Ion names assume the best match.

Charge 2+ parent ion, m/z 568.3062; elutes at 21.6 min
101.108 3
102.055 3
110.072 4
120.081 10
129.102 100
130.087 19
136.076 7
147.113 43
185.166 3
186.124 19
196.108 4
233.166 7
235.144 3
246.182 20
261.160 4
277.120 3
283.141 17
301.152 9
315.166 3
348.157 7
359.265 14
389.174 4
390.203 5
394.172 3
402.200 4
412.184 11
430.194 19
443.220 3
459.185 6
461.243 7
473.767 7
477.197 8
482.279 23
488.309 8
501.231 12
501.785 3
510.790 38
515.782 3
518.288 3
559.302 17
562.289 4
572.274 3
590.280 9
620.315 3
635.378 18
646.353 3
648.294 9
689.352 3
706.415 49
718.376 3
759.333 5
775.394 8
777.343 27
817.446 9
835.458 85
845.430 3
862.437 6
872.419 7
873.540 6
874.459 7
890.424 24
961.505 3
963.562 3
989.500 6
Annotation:
101.108 → imm K
102.055 → imm E
120.081 → imm F
129.102 → y1-H2O
130.087 → y1-NH3
147.113 → y1
186.124 → GK internal
246.182 → y2
277.120 → FE internal
283.141 → b3-H2O
301.152 → b3
315.166 → GKE internal
348.157 → EAF internal
359.265 → y3
389.174 → b7++
390.203 → FEL internal
402.200 → a4
412.184 → b4-H2O
430.194 → b4
461.243 → AFEL internal
473.767 → y8-NH3++
477.197 → EAFE internal
482.279 → y8++
488.309 → y4
501.231 → b5
501.785 → y9-H2O++
510.790 → y9++
559.302 → parent-H2O++
635.378 → y5
648.294 → b6
706.415 → y6
759.333 → b7-H2O
777.343 → b7
817.446 → y7-H2O
835.458 → y7
862.437 → a8
872.419 → b8-H2O
890.424 → b8
961.505 → a9
989.500 → b9
Suggested sequence: DGKEAFELVK
Confidence in the match: 99%
Mods: none; Calculated monoisotopic mass: 1134.5921 Da; Matched intensity: 87%; Backbone bonds with an ion: 9 of 9; From protein: Protein-glutamate methylesterase/protein-glutamine glutaminase (cheB, P62647); Location: 37-46

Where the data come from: Species listed for the study: Nitratidesulfovibrio vulgaris str. Hildenborough and Methanococcus maripaludis S2. Sample details: treatment: monoculture; material: whole cells; medium: CCMA medium, anaerobic, 37 °C; time: stationary phase. Protease: trypsin. Tandem mass spectra were obtained on Orbitrap Exploris 480 by means of HCD fragmentation.